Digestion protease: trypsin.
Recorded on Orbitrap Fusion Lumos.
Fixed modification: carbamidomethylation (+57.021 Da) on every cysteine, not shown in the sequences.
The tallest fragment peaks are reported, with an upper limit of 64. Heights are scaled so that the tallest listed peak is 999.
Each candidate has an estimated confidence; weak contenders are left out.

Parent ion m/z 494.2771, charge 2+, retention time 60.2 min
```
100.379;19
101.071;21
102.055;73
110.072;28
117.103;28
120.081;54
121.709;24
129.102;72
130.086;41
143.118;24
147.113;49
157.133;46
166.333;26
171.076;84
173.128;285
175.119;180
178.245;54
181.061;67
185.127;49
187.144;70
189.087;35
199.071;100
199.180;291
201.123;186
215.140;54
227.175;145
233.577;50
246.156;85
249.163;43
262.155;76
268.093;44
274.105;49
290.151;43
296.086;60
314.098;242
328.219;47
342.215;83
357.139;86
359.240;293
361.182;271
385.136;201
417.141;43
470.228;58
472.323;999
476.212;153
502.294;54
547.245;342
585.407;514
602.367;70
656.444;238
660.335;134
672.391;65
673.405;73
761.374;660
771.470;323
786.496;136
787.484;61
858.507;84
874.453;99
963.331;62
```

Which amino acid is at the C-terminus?
Arginine (R)

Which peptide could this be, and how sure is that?
1. LLTLAN[+0.9840]GER (prob. 99%)

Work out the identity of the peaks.
102.055 [immonium E], 175.119 [y1], 199.180 [a2], 227.175 [b2], 328.219 [b3], 361.182 [y3], 476.212 [y4], 547.245 [y5], 660.335 [y6], 761.374 [y7], 874.453 [y8]

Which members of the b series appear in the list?
b2 and b3.

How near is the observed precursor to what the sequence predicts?
The calculated value is m/z 494.2771, and the resulting error is 0.0 ppm.

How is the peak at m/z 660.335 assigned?
m/z 660.335 is labelled y6, which refers to the last 6 residues (LANGER), charge 1+.